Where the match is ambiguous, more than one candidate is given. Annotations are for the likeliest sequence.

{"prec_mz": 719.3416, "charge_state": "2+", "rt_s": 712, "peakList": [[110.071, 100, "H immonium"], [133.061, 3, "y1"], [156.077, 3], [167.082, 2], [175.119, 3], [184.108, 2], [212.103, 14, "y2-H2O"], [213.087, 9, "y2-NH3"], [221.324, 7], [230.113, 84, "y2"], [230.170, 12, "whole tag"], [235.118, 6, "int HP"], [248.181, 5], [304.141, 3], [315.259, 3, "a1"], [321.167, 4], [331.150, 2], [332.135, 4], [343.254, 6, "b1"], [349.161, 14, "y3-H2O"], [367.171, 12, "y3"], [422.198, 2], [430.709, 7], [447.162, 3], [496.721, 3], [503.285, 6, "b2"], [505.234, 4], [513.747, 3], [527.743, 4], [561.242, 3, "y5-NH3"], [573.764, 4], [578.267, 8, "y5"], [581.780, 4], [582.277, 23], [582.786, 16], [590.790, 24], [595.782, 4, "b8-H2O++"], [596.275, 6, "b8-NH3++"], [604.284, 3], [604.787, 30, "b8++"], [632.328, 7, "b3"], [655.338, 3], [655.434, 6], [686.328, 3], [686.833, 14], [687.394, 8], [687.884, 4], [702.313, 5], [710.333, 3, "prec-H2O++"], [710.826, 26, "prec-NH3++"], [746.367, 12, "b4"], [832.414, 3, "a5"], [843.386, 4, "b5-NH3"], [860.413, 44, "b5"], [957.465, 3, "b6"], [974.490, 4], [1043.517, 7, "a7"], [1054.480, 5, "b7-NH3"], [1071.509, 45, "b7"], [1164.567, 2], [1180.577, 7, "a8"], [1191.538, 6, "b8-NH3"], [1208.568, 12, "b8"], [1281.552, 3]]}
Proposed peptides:
* [TMT6plex]-LC[Carbamidomethyl]ENNPNHPN (confident, 99%)
Chemical formula: C56[13C]4H93N18[15N]O20S | Error: +1.2 ppm | Cleavages seen: 9 of 9 | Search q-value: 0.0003 | From protein: Adenylate kinase (adk, A0A6P1ZIH6) | Position in protein: 128-137 | Taxon: Oceanidesulfovibrio marinus | Order taken from the database: none

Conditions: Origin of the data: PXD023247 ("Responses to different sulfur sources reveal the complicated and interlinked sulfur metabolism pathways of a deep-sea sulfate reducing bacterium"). Sampled organism(s): Oceanidesulfovibrio marinus. Sample conditions: run type: fraction series; strain: CS1; material: cells. Enzymatic digestion was performed using trypsin. Run on Q Exactive Plus, fragmented with HCD.